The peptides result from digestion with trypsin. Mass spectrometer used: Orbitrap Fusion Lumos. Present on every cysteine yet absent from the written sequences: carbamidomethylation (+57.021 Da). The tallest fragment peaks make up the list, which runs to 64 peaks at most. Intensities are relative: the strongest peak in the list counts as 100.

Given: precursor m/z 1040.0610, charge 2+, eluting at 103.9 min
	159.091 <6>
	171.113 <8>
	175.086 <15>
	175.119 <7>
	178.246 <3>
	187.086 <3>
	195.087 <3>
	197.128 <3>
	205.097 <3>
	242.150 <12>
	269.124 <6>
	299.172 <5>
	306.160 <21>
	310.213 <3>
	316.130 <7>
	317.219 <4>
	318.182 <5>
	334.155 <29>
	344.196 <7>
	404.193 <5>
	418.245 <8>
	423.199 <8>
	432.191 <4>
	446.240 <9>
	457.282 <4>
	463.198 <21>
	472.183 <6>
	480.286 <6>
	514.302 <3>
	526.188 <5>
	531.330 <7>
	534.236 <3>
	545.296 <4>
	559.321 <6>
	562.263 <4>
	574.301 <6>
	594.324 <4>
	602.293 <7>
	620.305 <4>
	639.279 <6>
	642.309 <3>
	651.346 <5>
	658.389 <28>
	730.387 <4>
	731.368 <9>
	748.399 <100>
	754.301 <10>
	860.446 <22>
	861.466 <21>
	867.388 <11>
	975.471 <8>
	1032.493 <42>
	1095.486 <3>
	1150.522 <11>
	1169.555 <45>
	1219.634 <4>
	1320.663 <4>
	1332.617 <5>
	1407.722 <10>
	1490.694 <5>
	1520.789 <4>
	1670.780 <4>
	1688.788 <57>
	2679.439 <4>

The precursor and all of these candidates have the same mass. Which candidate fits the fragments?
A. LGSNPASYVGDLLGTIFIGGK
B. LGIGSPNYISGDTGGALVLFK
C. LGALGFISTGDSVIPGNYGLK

C, that is, LGALGFISTGDSVIPGNYGLK.

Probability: 0.99
Fragment annotation: 748.399 (y7), 242.150 (b3), 1407.722 (y14), 731.368 (y7-NH3), 171.113 (b2), 531.330 (a6), 602.293 (internal PGNYGL), 480.286 (y4), 269.124 (internal PGN), 559.321 (b6), 299.172 (internal GALG), 318.182 (internal LGF), 651.346 (y6), 1520.789 (y15), 1219.634 (y12), 432.191 (internal PGNY), 317.219 (y3), 594.324 (y5), 310.213 (internal VIP)
Looks chimeric with: FWEVISDEHGIDPTGTYHGDSDLQLER [z=3] - 175.119 (y1), 334.155 (b2), 463.198 (b3), 562.263 (b4), 658.389 (y5), 860.446 (y7), 975.471 (y8), 1032.493 (y9), 1169.555 (y10), 1332.617 (y11), 1490.694 (y13), 1688.788 (y15)